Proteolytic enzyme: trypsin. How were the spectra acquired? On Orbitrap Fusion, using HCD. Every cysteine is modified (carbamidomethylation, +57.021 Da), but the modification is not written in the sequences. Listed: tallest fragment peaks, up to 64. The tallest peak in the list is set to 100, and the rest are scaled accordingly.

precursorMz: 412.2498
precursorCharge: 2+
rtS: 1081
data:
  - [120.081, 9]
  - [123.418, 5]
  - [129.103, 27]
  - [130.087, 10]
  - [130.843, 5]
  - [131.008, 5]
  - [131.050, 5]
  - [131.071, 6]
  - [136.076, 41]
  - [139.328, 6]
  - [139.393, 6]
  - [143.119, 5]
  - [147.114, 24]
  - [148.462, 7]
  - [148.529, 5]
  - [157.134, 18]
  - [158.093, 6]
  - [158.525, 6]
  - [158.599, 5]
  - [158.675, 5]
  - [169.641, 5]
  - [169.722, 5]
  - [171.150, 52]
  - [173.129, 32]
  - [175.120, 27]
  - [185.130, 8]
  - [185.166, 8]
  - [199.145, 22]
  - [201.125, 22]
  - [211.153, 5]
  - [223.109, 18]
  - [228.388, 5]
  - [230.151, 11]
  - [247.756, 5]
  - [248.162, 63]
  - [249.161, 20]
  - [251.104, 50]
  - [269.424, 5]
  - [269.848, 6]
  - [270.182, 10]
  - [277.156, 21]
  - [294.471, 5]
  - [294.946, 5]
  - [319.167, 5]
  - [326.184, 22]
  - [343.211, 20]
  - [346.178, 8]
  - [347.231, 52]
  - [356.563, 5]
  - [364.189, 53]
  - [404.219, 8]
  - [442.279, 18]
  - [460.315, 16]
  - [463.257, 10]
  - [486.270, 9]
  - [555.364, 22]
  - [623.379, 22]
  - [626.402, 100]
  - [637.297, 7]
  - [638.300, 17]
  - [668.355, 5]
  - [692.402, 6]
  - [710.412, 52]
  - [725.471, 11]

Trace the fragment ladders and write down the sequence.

A neutral mass of 822.485 Da follows from the precursor at m/z 412.2498 with charge 2+.

Stepping through the y ions from the C-terminus, beginning from water plus a proton (19.018):
y1 147.114: +128.096 = K
y2 248.162: +101.048 = T
y3 347.231: +99.069 = V
y4 460.315: +113.084 = L/I
y5 623.379: +163.064 = Y
y6 710.412: +87.033 = S
What is left from the last y ion to MH+: 113.08 = L/I

Reading the b ions from the N-terminus, with a proton (1.007) as the start:
b2 201.125: +200.118 = a gap that could be L/I + S, or T + V
b3 364.189: +163.064 = Y

ISYIVTK, calculated mass 822.485 Da, is the peptide that was matched. Note that the steps do not separate L from I.

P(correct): 0.99
Ion assignments: 147.114 -> y1, 248.162 -> y2, 347.231 -> y3, 460.315 -> y4, 623.379 -> y5, 710.412 -> y6, 201.125 -> b2, 364.189 -> b3, 129.103 -> y1-H2O, 130.087 -> y1-NH3, 230.151 -> y2-H2O, 692.402 -> y6-H2O, 346.178 -> b3-H2O, 173.129 -> a2, 463.257 -> int SYIV, 136.076 -> Y immonium